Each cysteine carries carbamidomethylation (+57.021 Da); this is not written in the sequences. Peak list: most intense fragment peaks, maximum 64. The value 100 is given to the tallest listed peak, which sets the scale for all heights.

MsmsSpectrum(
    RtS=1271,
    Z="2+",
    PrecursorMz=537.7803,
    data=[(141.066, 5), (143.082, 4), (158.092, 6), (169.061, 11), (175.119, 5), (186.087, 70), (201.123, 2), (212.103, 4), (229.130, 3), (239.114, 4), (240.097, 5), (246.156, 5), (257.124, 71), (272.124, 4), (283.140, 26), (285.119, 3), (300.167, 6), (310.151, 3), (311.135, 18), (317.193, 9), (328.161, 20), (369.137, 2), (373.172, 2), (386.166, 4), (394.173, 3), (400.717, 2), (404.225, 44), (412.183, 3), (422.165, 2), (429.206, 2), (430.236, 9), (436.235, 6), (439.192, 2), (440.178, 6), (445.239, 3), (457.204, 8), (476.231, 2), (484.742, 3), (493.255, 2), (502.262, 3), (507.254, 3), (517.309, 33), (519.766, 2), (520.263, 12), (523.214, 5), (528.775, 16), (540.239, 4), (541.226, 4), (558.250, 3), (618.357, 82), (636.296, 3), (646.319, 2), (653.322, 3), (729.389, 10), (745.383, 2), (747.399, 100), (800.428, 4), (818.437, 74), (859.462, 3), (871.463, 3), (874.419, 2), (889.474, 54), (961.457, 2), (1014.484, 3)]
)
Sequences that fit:
* ANAAETISAAR [confident, 99%]
Chemical formula: C43H75N15O17
Precursor mass error: -0.5 ppm
Precursor neutral mass: 1073.546 Da
Order not shown by the fragments: none
Assignments:
- int(AA), 143.082
- a2+, 158.092
- b2-NH3+, 169.061
- y1+, 175.119
- b2+, 186.087
- int(IS), 201.123
- a3+, 229.130
- b3-H2O+, 239.114
- b3-NH3+, 240.097
- y2+, 246.156
- b3+, 257.124
- int(AAE), 272.124
- y3-NH3+, 300.167
- b4-H2O+, 310.151
- b4-NH3+, 311.135
- y3+, 317.193
- b4+, 328.161
- int(AAET), 373.172
- int(NAAE), 386.166
- y8-H2O++, 400.717
- y4+, 404.225
- a5+, 429.206
- y9-H2O++, 436.235
- b5-H2O+, 439.192
- b5-NH3+, 440.178
- y9++, 445.239
- b5+, 457.204
- y10-H2O++, 493.255
- y10++, 502.262
- y5+, 517.309
- precursor-H2O++, 528.775
- b6-H2O+, 540.239
- b6-NH3+, 541.226
- b6+, 558.250
- y6+, 618.357
- b7-H2O+, 653.322
- y7-H2O+, 729.389
- y7+, 747.399
- y8-H2O+, 800.428
- y8+, 818.437
- y9-H2O+, 871.463
- y9+, 889.474

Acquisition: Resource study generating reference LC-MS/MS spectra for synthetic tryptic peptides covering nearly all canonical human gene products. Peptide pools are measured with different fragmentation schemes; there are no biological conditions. Conditions of this sample: run type: standard. The fragments were produced by HCD. Origin: chemical peptide synthesis.